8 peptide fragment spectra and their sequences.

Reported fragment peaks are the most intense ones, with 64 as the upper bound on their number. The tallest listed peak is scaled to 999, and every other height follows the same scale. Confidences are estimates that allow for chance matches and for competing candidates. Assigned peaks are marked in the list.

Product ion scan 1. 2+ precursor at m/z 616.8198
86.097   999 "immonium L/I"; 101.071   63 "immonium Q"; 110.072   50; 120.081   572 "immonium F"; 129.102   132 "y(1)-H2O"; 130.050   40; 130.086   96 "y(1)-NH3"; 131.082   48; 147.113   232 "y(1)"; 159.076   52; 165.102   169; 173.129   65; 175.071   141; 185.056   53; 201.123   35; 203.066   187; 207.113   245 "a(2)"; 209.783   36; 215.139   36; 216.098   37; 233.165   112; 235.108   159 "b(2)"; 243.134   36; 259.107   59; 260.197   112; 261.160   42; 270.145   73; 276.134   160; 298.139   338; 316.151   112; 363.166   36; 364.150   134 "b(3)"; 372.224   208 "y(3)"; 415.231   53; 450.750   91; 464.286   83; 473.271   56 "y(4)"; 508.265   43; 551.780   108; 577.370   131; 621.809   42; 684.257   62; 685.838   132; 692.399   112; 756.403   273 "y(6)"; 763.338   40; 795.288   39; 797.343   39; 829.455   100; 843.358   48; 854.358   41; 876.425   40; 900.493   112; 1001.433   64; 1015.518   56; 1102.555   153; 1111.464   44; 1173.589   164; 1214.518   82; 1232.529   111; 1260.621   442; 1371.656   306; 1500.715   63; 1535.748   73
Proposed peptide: SFELPWTPQK
Estimated probability: 0.99
Mods: none | Elemental formula: C59H85N13O16 | Cleavages seen: 6 of 9 | Protein's organism: Nitrososphaera viennensis | Stretches of unproven order: S1-F2, P5-W6, P8-Q9

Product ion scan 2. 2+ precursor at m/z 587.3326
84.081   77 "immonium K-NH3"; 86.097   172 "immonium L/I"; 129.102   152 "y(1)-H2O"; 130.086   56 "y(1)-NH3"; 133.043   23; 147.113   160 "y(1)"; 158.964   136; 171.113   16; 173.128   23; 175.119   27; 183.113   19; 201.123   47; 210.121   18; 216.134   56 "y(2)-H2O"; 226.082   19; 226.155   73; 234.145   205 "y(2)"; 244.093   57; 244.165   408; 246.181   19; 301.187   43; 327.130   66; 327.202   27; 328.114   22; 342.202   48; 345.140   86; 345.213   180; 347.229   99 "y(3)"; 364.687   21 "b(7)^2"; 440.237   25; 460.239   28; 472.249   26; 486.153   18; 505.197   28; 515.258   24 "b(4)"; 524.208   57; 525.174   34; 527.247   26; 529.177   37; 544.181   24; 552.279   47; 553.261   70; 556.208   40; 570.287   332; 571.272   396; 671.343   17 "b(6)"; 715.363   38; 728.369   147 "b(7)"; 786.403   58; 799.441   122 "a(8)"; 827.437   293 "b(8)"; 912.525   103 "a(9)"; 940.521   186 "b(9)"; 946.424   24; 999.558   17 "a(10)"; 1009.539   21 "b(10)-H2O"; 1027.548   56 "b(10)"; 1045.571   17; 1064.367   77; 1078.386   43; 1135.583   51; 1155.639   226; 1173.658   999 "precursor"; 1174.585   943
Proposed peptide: QRTEGVGVLSK
Estimated probability: 0.98
Mods: none | Elemental formula: C49H88N16O17 | Cleavages seen: 6 of 10 | Protein's organism: Nitrososphaera viennensis | Stretches of unproven order: Q1-E4, G5-V6

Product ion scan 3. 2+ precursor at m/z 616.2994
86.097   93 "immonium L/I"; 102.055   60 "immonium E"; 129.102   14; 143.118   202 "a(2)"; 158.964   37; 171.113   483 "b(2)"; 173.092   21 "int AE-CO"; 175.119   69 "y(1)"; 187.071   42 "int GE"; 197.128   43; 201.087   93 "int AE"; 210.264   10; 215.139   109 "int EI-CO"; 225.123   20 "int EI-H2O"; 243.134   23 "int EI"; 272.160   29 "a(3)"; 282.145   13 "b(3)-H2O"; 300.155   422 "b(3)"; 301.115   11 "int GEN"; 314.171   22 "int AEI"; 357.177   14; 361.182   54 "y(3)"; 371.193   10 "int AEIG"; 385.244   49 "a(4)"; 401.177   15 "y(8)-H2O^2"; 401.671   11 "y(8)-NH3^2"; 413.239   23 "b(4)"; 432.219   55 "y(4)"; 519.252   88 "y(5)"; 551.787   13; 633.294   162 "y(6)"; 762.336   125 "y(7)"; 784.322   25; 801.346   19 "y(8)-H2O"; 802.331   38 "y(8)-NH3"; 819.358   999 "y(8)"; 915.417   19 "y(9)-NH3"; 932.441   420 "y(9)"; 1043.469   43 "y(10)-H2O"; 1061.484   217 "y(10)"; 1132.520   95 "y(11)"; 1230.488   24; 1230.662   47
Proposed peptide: VAEIGENSAGER
Estimated probability: 0.99
Mods: none | Elemental formula: C49H82N16O21 | Cleavages seen: 10 of 11 | Protein's organism: Nitrososphaera viennensis | Stretches of unproven order: G10-E11

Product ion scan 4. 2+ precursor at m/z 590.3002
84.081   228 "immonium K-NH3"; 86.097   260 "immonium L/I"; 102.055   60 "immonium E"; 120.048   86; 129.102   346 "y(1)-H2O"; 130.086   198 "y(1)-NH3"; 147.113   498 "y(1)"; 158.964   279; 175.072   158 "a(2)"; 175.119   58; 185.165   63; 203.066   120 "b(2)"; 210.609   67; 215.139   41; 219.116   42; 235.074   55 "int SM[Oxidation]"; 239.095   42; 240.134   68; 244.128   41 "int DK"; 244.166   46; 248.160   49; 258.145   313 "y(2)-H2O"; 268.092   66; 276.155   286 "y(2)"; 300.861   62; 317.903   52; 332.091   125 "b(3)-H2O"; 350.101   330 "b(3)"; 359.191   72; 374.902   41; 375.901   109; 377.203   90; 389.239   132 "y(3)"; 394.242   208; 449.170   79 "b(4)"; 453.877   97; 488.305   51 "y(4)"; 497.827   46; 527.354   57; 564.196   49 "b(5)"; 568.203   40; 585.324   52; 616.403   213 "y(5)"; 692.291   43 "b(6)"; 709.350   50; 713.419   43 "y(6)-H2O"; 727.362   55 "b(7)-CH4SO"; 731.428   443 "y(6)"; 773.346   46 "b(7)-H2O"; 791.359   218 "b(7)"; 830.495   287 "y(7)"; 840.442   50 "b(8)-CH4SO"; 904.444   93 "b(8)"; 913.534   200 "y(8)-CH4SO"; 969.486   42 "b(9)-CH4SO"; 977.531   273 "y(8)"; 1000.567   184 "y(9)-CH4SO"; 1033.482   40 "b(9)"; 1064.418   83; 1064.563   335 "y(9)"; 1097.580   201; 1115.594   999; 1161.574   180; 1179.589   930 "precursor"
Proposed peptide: DSM[Oxidation]VDKVIEK
Estimated probability: 0.99
Mods: oxidation on M3 | Elemental formula: C49H86N12O19S | Cleavages seen: 9 of 9 | Protein's organism: Nitrososphaera viennensis | Stretches of unproven order: none

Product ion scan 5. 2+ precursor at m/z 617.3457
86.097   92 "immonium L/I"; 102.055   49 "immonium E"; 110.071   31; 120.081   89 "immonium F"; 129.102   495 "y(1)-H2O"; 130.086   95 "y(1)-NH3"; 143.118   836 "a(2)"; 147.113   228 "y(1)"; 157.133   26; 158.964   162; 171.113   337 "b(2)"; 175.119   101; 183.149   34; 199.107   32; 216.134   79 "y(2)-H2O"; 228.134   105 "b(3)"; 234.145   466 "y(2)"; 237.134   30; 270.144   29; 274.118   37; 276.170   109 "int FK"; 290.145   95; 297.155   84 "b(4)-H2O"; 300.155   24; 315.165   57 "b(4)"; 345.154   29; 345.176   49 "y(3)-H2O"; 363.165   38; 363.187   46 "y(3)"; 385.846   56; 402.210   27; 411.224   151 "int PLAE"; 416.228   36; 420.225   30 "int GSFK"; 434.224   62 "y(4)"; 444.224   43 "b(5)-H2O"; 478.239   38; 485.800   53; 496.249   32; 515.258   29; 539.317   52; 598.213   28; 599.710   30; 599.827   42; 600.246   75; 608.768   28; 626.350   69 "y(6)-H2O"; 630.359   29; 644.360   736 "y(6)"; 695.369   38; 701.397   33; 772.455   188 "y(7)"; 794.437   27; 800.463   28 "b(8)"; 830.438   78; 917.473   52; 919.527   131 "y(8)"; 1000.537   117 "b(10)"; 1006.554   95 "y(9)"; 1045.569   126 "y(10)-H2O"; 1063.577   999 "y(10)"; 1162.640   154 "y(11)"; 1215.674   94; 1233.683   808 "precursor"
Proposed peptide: AVGSFKPLAESK
Estimated probability: 0.99
Mods: none | Elemental formula: C56H92N14O17 | Cleavages seen: 10 of 11 | Protein's organism: Nitrososphaera viennensis | Stretches of unproven order: P7-L8

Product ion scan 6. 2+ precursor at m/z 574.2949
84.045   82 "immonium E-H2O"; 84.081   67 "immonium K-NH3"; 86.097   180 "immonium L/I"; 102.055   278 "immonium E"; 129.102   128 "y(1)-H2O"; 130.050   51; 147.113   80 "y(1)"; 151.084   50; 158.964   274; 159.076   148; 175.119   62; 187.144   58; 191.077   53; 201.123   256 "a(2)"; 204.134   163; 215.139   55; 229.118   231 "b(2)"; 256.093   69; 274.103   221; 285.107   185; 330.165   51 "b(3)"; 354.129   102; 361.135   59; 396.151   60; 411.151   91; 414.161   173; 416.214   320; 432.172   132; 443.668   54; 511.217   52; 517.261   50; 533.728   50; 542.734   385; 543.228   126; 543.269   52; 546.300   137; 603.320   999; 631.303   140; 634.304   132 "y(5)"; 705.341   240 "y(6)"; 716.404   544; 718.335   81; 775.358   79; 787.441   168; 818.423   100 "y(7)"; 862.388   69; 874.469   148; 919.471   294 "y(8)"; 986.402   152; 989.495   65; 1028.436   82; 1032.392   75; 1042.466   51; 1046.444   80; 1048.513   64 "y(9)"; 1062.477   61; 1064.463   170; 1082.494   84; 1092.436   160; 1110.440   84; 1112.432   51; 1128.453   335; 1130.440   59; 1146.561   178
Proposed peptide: VETLATQEEK
Estimated probability: 0.99
Mods: none | Elemental formula: C48H82N12O20 | Cleavages seen: 6 of 9 | Protein's organism: Nitrososphaera viennensis | Stretches of unproven order: T6-E9

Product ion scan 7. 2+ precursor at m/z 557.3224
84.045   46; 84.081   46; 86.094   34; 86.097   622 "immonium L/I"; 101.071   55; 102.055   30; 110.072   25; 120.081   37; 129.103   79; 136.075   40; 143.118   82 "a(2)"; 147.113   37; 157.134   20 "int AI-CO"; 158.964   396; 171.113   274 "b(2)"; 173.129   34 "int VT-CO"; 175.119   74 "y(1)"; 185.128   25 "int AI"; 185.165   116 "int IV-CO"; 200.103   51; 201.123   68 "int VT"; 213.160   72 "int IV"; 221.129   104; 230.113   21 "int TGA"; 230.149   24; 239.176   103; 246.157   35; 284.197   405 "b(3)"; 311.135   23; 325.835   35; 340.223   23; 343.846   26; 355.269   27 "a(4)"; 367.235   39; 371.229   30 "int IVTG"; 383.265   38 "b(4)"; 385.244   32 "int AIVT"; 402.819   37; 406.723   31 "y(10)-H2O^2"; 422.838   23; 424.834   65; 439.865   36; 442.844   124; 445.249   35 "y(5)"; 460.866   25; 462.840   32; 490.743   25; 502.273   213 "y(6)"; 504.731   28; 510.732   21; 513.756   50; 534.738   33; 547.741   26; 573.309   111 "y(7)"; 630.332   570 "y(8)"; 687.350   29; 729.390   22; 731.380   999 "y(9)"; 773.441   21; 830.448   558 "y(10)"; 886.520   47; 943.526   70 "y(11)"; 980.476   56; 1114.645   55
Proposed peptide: VAIVTGAGGGVGR
Estimated probability: 0.99
Mods: none | Elemental formula: C47H84N16O15 | Cleavages seen: 8 of 12 | Protein's organism: Nitrososphaera viennensis | Stretches of unproven order: V1-A2, G9-G12

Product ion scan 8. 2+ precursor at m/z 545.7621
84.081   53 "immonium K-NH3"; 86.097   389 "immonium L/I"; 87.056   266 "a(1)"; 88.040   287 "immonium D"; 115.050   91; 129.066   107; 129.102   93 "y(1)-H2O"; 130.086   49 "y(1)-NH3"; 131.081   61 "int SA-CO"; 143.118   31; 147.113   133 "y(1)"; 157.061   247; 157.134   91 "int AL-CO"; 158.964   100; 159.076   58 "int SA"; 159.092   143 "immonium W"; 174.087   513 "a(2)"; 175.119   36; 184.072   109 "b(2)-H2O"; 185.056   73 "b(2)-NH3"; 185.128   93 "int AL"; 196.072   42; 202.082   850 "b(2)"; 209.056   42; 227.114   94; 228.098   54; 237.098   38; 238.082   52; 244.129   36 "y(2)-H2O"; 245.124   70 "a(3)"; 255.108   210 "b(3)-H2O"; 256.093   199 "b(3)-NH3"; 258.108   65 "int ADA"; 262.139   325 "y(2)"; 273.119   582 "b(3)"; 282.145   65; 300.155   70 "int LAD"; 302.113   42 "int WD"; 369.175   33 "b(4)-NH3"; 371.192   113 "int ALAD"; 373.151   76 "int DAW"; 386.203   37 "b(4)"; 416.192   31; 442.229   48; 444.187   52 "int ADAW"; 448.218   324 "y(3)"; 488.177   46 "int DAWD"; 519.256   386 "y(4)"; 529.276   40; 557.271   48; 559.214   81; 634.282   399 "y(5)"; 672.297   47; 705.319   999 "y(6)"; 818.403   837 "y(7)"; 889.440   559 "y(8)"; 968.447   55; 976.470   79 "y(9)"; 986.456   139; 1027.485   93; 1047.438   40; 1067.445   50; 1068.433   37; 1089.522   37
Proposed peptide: NSALADAWDK
Estimated probability: 0.99
Mods: none | Elemental formula: C47H71N13O17 | Cleavages seen: 9 of 9 | Protein's organism: Nitrososphaera viennensis | Stretches of unproven order: none

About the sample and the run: Source species: Nitrososphaera viennensis EN76. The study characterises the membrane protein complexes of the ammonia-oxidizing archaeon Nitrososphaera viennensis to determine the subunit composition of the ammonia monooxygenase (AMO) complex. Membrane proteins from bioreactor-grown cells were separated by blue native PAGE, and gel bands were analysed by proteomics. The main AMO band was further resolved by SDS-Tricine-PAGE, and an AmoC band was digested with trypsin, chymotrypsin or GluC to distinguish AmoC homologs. The enzyme used for digestion was trypsin. The instrument used was Q Exactive HF. Charge deconvolution was applied to those fragments whose charge was readable.